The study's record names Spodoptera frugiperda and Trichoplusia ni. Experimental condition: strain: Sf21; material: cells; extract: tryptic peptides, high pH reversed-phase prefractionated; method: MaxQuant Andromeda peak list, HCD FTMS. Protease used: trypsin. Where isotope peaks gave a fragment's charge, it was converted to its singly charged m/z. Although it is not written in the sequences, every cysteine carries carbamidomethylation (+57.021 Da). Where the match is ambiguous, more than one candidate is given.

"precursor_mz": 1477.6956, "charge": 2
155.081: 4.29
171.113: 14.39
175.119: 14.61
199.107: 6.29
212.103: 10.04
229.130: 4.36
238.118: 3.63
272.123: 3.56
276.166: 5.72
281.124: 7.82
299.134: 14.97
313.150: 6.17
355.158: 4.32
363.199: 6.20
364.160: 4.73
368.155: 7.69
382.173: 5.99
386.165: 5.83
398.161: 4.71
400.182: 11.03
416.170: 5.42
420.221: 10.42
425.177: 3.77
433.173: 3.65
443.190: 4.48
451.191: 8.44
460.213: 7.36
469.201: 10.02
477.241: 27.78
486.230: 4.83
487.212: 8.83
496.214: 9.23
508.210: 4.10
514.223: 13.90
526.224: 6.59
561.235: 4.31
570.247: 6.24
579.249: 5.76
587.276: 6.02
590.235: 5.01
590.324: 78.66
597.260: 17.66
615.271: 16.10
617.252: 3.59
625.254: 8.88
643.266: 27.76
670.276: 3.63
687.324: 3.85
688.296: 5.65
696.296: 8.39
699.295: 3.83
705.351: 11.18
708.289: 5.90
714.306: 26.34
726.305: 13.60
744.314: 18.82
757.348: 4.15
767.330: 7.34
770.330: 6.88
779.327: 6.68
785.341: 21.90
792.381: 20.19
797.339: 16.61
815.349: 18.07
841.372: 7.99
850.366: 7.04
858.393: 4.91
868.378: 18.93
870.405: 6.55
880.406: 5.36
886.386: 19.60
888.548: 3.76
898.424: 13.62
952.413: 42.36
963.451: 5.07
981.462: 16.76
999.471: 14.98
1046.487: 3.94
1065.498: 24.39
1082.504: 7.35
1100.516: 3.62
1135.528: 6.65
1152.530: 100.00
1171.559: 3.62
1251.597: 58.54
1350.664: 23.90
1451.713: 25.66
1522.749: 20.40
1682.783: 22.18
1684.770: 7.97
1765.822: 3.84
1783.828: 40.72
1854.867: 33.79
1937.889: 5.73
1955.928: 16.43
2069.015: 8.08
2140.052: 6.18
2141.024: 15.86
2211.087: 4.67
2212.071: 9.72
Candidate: TPGGSSGAEAALTATCATVVSLCSDLGGSTR, 0.99
Intensity explained: 72%
Precursor neutral mass: 2953.377 Da
Peak assignments:
* 155.08 = int PG
* 171.11 = a2+
* 175.12 = y1+
* 199.11 = b2+
* 212.10 = int PGG
* 238.12 = b3-H2O+
* 272.12 = int AEA
* 276.17 = y2+
* 299.13 = int PGGS
* 313.15 = b4+
* 363.20 = y3+
* 382.17 = b5-H2O+
* 386.17 = int PGGSS
* 400.18 = b5+
* 420.22 = y4+
* 443.19 = int PGGSSG
* 460.21 = y5-NH3+
* 469.20 = b6-H2O+
* 477.24 = y5+
* 487.21 = b6+
* 526.22 = b7-H2O+
* 587.28 = a8+
* 590.32 = y6+
* 597.26 = b8-H2O+
* 615.27 = b8+
* 705.35 = y7+
* 726.31 = b9-H2O+
* 744.31 = b9+
* 792.38 = y8+
* 797.34 = b10-H2O+
* 815.35 = b10+
* 858.39 = a11+
* 868.38 = b11-H2O+
* 886.39 = b11+
* 952.41 = y9+
* 981.46 = b12-H2O+
* 999.47 = b12+
* 1065.50 = y10+
* 1082.50 = b13-H2O+
* 1100.52 = b13+
* 1152.53 = y11+
* 1171.56 = b14+
* 1251.60 = y12+
* 1350.66 = y13+
* 1451.71 = y14+
* 1522.75 = y15+
* 1682.78 = y16+
* 1765.82 = y17-H2O+
* 1783.83 = y17+
* 1854.87 = y18+
* 1937.89 = y19-H2O+
* 1955.93 = y19+
* 2211.09 = y22+